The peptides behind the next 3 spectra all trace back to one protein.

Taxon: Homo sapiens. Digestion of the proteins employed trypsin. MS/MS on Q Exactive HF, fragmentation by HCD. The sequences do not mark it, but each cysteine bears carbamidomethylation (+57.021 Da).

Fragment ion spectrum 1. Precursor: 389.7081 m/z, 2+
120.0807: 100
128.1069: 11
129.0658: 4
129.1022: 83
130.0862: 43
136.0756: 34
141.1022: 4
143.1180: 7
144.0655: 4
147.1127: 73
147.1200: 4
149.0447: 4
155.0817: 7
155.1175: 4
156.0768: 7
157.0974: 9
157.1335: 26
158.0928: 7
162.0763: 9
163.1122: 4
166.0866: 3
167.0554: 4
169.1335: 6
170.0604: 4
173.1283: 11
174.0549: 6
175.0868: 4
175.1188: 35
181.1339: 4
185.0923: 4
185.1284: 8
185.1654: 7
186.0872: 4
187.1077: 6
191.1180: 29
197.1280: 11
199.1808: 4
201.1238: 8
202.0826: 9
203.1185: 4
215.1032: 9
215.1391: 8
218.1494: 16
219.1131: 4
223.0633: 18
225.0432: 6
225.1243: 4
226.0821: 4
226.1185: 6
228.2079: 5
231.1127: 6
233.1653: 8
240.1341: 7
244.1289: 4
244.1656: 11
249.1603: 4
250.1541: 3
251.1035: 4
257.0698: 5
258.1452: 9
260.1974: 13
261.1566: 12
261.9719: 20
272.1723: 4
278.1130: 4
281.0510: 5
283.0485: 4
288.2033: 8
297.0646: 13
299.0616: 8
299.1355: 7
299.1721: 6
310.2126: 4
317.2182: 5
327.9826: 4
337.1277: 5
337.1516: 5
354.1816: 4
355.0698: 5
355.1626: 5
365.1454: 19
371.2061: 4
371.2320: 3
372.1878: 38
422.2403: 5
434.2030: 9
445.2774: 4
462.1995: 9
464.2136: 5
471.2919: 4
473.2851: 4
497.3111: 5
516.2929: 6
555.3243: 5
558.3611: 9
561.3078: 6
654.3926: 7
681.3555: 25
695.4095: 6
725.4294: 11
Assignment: PSNYVAK (prob. 0.98)
Ions assigned:
- 129.1022: y1-18
- 130.0862: y1-17
- 136.0756: imm(Y)
- 147.1127: y1
- 157.0974: a2
- 185.0923: b2
- 201.1238: y2-17
- 218.1494: y2
- 299.1355: b3
- 317.2182: y3
- 365.1454: int(SNY)
- 434.2030: a4
- 462.1995: b4
- 464.2136: int(SNYV)
- 681.3555: y6

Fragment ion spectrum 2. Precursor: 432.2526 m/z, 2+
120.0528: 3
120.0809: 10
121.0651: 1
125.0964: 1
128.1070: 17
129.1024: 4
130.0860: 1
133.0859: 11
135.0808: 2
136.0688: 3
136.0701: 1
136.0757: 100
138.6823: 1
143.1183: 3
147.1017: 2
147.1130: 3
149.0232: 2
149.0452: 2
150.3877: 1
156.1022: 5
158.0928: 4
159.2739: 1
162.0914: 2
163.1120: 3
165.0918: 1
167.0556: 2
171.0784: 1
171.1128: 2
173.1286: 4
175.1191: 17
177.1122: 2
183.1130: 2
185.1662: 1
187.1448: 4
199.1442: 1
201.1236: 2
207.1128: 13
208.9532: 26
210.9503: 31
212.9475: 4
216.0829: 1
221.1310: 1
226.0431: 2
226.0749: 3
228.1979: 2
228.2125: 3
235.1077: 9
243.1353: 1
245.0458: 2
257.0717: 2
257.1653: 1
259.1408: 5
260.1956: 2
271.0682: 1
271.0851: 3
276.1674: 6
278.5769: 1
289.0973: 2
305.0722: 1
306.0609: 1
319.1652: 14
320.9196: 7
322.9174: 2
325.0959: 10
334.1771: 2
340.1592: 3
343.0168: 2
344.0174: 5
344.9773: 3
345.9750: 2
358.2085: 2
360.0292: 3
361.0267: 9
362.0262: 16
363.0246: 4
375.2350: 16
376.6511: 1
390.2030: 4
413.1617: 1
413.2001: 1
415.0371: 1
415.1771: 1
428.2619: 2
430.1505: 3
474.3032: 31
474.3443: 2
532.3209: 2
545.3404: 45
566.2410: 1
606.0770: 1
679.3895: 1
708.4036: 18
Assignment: (ac)-LYAVVTR (prob. 0.85)
Ions assigned:
- 128.1070: a1
- 136.0757: imm(Y)
- 143.1183: int(AV-28)
- 156.1022: b1
- 158.0928: y1-17
- 171.1128: int(AV)
- 173.1286: int(VT-28)
- 175.1191: y1
- 183.1130: int(VT-18)
- 199.1442: int(VV)
- 201.1236: int(VT)
- 207.1128: int(YA-28)
- 235.1077: int(YA)
- 259.1408: y2-17
- 276.1674: y2
- 319.1652: b2
- 334.1771: int(YAV)
- 358.2085: y3-17
- 375.2350: y3
- 390.2030: b3
- 474.3032: y4
- 545.3404: y5
- 708.4036: y6

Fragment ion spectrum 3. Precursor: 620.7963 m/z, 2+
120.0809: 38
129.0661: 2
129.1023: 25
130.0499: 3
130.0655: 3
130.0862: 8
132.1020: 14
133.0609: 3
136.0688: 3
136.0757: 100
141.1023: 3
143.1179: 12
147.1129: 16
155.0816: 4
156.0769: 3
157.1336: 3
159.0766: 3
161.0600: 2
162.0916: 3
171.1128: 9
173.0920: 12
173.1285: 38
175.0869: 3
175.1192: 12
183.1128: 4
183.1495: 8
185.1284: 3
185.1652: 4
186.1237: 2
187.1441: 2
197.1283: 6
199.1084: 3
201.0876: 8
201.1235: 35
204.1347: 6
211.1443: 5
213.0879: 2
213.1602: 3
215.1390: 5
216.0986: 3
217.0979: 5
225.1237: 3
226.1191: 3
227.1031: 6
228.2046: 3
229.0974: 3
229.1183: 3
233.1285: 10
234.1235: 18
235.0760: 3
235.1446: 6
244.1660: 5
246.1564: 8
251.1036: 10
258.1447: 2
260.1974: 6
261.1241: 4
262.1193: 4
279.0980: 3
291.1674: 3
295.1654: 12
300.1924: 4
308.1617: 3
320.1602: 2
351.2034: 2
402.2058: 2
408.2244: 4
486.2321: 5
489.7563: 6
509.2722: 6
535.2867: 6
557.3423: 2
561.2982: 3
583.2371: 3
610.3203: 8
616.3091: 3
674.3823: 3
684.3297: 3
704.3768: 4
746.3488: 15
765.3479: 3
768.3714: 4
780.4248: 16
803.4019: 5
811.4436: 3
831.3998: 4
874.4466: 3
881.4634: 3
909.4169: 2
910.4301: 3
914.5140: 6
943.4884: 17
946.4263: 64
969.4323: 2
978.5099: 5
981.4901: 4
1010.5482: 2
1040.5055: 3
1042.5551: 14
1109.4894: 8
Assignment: AEERPTFDYL (prob. 0.98)
Ions assigned:
- 120.0809: imm(F)
- 132.1020: y1
- 136.0757: imm(Y)
- 173.0920: a2
- 201.0876: b2
- 295.1654: y2
- 486.2321: b4
- 684.3297: b6
- 803.4019: a7
- 831.3998: b7
- 946.4263: b8
- 1040.5055: y8
- 1109.4894: b9

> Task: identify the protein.
Tyrosine-protein kinase Lyn (LYN, P07948).

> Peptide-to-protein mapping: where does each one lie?
PSNYVAK (114-120), LYAVVTR (305-311), AEERPTFDYL (484-493).

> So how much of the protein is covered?
Sequence coverage is 5% (24 of 512 residues).